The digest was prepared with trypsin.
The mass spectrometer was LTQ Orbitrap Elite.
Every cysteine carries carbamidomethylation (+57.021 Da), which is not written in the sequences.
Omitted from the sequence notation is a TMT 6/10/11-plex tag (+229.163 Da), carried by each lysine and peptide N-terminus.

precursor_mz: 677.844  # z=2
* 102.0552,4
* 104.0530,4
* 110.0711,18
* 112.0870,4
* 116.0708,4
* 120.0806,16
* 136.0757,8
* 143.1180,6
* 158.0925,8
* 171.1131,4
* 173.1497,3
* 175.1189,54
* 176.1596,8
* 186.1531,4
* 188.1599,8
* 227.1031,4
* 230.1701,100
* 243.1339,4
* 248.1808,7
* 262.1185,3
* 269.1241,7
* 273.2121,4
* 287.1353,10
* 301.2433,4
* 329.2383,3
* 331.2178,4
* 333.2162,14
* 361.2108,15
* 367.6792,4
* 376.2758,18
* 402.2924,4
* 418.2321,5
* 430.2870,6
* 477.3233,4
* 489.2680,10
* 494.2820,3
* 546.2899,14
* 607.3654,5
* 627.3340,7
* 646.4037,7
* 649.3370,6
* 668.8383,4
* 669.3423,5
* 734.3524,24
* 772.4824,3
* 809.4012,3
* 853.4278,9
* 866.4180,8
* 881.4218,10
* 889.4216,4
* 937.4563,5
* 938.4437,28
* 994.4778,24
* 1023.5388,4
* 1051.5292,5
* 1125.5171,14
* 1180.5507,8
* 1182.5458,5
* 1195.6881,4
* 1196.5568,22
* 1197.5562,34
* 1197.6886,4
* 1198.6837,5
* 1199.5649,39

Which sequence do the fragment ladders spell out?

Precursor m/z = 677.844, charge = 2+, neutral mass = 1353.673 Da.

The y series is read from the C-terminus and starts from water plus a proton (19.018):
y1 175.1189: +156.1011 = R
y? 809.4012: +634.2823 = a gap, not read here
y? 866.4180: +57.0168 = G
y? 937.4563: +71.0383 = A
y? 994.4778: +57.0215 = G
Remaining mass between the last y ion and MH+: 360.20 = M with the terminal +229.16

b ions in order from the N-terminus, measured from a proton (1.007):
b1 361.2108: +360.2035 = M with the terminal +229.16
b2 418.2321: +57.0213 = G
b3 489.2680: +71.0359 = A
b4 546.2899: +57.0219 = G
b6 734.3524: +188.0625 = a gap that fits G + M, or S + T (order open)
b7 881.4218: +147.0694 = F
b8 938.4437: +57.0219 = G
b9 1051.5292: +113.0855 = L/I
What is left from the last b ion to MH+ less water: 285.14 = a gap that fits E + R, or V + W (order open)

Across the two ladders, b 1051.5292 to the complement of y 175.1189: 129.04 = E

Reading, N- to C-terminus: MGAG[188.0625]FGLER (unresolved stretches are given as masses). L = Leu or Ile.

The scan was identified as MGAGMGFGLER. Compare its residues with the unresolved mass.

The gap of 188.0625 is MG, calculated 188.062.
Total: 1353.674 Da calculated, 1353.673 Da from the precursor.

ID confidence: very high, 99%
Fragment matches: 175.1189 is y1; 809.4012 is y7; 866.4180 is y8; 937.4563 is y9; 994.4778 is y10; 361.2108 is b1; 418.2321 is b2; 489.2680 is b3; 546.2899 is b4; 734.3524 is b6; 881.4218 is b7; 938.4437 is b8; 1051.5292 is b9; 158.0925 is y1-NH3; 287.1353 is y2-NH3; 333.2162 is a1; 853.4278 is a7; 1023.5388 is a9; 668.8383 is prec-H2O 2+; 262.1185 is int(GFG); 102.0552 is Imm-E; 104.0530 is Imm-M; 112.0870 is Imm-R-NH3; 120.0806 is Imm-F; 230.1701 is intact tag; 669.3423 is prec-H2O 2+ isotope